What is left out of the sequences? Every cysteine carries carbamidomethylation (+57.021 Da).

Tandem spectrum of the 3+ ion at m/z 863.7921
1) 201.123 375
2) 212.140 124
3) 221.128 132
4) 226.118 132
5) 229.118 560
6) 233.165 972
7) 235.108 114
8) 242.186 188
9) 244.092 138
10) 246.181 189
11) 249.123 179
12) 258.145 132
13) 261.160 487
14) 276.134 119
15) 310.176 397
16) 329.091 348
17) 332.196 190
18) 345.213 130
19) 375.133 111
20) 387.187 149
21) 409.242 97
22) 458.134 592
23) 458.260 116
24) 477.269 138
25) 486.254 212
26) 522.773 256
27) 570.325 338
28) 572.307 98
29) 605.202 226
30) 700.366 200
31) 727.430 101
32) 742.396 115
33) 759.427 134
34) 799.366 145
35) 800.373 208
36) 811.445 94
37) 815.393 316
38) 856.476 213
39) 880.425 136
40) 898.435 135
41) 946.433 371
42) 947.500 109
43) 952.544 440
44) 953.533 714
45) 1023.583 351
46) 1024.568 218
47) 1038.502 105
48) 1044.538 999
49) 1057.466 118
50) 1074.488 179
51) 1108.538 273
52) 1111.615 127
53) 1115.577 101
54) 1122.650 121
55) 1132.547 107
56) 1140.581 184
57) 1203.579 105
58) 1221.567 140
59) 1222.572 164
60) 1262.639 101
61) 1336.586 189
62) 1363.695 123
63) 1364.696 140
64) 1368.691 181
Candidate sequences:
* VETGVLKPGM(ox)VVTFAPPCLTTEVK - 0.90
PTMs: oxidation on M10
Theoretical neutral mass: 2588.3594 Da
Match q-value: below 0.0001
Neutral mass: 2588.354 Da
Annotation: 201.123 a2, 229.118 b2, 246.181 y2, 258.145 int(TGV), 387.187 b4, 458.260 y4-18, 486.254 b5, 522.773 y9^2, 727.430 b7, 1044.538 y9, 1115.577 y10, 1262.639 y11, 1363.695 y12, 1364.696 y12 M+1

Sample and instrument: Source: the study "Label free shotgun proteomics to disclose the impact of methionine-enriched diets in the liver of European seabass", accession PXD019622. The analysed material came from Dicentrarchus labrax. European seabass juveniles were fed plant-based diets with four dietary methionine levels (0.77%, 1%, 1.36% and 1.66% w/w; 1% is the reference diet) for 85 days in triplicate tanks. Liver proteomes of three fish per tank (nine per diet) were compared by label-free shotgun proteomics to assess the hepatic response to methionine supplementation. Recorded for this sample: material: liver; time: 85 days of feeding. Digestion was done with trypsin. The instrument in this experiment was Q Exactive.